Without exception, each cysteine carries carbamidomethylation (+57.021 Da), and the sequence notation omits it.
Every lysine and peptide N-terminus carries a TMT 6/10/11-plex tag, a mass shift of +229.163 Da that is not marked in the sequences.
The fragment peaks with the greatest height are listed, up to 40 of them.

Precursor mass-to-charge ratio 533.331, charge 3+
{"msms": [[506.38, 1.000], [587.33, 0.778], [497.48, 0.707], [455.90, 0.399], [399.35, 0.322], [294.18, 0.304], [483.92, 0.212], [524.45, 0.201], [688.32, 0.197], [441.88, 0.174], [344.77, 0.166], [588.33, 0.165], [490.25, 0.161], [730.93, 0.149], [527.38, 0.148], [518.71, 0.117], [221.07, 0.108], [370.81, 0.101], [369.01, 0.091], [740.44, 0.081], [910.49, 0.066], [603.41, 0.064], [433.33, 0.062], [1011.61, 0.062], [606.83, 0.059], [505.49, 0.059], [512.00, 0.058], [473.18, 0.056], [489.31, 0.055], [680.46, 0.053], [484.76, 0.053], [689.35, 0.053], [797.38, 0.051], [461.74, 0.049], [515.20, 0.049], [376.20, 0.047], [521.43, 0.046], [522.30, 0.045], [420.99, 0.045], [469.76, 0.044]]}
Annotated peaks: 376.20 -> y1+ | 433.33 -> y2+ | 587.33 -> y4+ | 294.18 -> y4++ | 688.32 -> y5+ | 344.77 -> y5++ | 603.41 -> b3+ | 740.44 -> b4+ | 370.81 -> b4++ | 797.38 -> b5+ | 399.35 -> b5++ | 910.49 -> b6+ | 455.90 -> b6++ | 1011.61 -> b7+ | 506.38 -> b7++ | 489.31 -> y8-H2O++ | 490.25 -> y3+ or b2+ | 527.38 -> prec-H2O+++ | 588.33 -> y4+ isotope | 689.35 -> y5+ isotope
Putative peptide: LFLHGITPGGK
Confidence: 99%
Close rivals: none found
Elemental formula: C70[13C]8H126N16[15N]2O17 | Calculated mass: 1596.9757 Da | Observed mass: 1596.971 Da | Stretches of unproven order: L1-L3, P8-G9

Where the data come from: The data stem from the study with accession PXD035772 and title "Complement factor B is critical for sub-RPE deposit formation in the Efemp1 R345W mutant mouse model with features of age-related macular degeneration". The specimen is from Mus musculus. Peptides were generated by digestion with trypsin. Data were collected with CID fragmentation on Orbitrap Fusion Lumos. Expect fragment mass errors of up to 0.5 m/z.